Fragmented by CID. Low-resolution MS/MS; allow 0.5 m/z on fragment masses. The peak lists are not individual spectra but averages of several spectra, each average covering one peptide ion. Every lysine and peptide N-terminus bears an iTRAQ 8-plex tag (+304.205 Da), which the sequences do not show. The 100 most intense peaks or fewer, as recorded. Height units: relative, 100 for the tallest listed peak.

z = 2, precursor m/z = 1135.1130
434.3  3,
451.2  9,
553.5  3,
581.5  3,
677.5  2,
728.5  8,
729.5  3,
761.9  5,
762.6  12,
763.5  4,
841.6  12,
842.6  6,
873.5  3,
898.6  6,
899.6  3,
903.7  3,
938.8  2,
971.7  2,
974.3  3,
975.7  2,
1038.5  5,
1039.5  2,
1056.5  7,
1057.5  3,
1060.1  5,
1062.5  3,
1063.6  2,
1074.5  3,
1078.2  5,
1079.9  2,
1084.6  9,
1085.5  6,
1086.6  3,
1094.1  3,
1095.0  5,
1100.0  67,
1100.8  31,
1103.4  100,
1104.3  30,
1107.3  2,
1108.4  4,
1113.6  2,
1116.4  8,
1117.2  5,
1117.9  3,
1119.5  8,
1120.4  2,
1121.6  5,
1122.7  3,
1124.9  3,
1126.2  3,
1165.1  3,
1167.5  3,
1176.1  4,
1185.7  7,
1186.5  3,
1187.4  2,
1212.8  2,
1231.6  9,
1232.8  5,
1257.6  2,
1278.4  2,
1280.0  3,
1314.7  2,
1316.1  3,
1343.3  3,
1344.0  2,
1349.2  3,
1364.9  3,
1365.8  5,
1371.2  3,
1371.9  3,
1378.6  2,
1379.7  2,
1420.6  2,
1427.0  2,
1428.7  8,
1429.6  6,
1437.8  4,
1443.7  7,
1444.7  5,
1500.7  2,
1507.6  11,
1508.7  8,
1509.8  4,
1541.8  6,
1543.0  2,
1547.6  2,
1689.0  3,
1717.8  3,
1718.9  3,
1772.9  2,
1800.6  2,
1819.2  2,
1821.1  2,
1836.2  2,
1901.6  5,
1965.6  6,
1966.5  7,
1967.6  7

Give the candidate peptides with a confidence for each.
EFFLGWFM(+15.99)EPLTK
Est. probability: 0.99
Could also be: n/a

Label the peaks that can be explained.
762.6	y4
841.6	b4
1507.6	b9
451.2	y1
1231.6	b7
1084.6	b6
1508.7	b9+i
1428.7	y9
728.5	b3
1185.7	y7
898.6	b5
1085.5	b6+i
1429.6	y9+i
842.6	b4+i
1541.8	y10
1038.5	y6
763.5	y4+i
1186.5	y7+i
1717.8	b11
581.5	b2
873.5	y5-H2O
729.5	b3+i
1371.9	y8
1689.0	y11
553.5	a2
1718.9	b11+i
899.6	b5+i
1378.6	b8
1039.5	y6+i
1836.2	y12
1379.7	b8+i

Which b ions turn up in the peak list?
b2, b3, b4, b5, b6, b7, b8, b9 and b11.

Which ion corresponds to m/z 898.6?
The peak at m/z 898.6 belongs to b5, i.e. the first 5 residues (EFFLG), charge 1+.

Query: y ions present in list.
y1, y4, y6, y7, y8, y9, y10, y11 and y12.